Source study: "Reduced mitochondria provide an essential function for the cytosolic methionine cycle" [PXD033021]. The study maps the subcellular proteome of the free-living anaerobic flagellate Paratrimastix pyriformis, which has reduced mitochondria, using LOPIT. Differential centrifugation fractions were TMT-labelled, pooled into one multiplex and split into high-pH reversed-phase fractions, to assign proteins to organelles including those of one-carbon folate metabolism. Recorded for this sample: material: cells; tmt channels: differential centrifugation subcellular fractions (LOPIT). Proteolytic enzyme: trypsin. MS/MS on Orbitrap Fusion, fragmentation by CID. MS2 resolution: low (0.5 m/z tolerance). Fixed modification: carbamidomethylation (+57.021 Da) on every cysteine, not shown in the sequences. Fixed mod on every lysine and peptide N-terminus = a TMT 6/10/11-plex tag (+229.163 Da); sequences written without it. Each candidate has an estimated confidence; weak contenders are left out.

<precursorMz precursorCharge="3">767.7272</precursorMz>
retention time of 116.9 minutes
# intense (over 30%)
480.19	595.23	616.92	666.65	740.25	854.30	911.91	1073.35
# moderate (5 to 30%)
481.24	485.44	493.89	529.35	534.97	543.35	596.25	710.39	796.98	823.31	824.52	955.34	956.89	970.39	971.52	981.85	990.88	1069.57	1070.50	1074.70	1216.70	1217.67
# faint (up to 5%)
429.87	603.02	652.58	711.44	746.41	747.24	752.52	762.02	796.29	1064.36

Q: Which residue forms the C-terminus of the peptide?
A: R (arginine).

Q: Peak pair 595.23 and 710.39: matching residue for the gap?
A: Measured gap 115.16 versus residue mass 115.03: a match to aspartate (D).

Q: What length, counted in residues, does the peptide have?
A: Residues: 17.

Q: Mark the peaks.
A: b5²⁺ = 429.87; y4 = 480.19; y4+i = 481.24; b6²⁺ = 493.89; b7²⁺ = 543.35; y5 = 595.23; y5+i = 596.25; b8²⁺ = 616.92; b9²⁺ = 666.65; y6 = 710.39; b10²⁺ = 740.25; b11²⁺ = 796.29; y7 = 823.31; b12²⁺ = 854.30; b13²⁺ = 911.91; b14²⁺ = 955.34; y16²⁺ = 956.89; y8 = 970.39; y8+i = 971.52; b15-H2O²⁺ or b15-NH3²⁺ = 981.85; b15²⁺ = 990.88; y9 = 1069.57; y9+i = 1070.50; y10 = 1216.70

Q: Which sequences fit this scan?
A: CSRPQQVFVFIDDSAFR (prob. 99%)

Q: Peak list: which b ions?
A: b5, b6, b7, b8, b9, b10, b11, b12, b13, b14 and b15.

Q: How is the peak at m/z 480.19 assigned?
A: The ion at m/z 480.19 is y4, corresponding to the last 4 residues (SAFR), charge 1+.